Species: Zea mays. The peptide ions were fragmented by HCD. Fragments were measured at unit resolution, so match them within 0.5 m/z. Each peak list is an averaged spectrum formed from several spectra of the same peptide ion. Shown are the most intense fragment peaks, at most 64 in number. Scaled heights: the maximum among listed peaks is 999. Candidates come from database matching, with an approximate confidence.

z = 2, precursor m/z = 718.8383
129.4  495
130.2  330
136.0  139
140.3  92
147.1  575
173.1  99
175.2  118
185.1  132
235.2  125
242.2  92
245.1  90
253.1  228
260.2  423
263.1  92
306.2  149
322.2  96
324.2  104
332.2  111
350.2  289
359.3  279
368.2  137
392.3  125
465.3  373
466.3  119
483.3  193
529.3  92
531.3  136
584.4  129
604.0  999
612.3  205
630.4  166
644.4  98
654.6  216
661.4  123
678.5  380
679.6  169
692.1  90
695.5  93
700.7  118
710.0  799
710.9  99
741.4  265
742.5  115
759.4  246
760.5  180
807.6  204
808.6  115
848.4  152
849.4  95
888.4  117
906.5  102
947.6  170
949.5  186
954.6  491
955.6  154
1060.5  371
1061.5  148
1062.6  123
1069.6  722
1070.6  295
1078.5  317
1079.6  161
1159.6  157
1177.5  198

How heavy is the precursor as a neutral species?
It comes to 1435.662 Da, via (m/z − 1.00728) × 2.

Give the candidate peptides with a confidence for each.
- ETHDFEFGDVLK [99%]

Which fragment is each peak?
- y10++, 604.0
- parent-H2O++, 710.0
- y9+, 1069.6
- y1+, 147.1
- y8+, 954.6
- y2+, 260.2
- y6+, 678.5
- b4-H2O+, 465.3
- b9-H2O+, 1060.5
- b9+, 1078.5
- y9+ M+1, 1070.6
- b3-H2O+, 350.2
- y3+, 359.3
- b6-H2O+, 741.4
- b6+, 759.4
- y11++, 654.6
- b5-H2O+, 612.3
- y7+, 807.6
- b10+, 1177.5
- b4+, 483.3
- y6+ M+1, 679.6
- b5+, 630.4
- b9+ M+1, 1079.6
- b10-H2O+, 1159.6
- y8+ M+1, 955.6
- b9-H2O+ M+1, 1061.5
- b3+, 368.2
- y5+, 531.3
- y6-NH3+, 661.4
- b4-H2O+ M+1, 466.3
- b7-H2O+, 888.4
- y7+ M+1, 808.6
- b6-H2O+ M+1, 742.5
- b7+, 906.5

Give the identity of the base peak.
The peak at m/z 604.0 is assigned to y10++, which represents the last 10 residues (HDFEFGDVLK), charge 2+.

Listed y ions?
y1, y2, y3, y5, y6, y7, y8, y9, y10 and y11.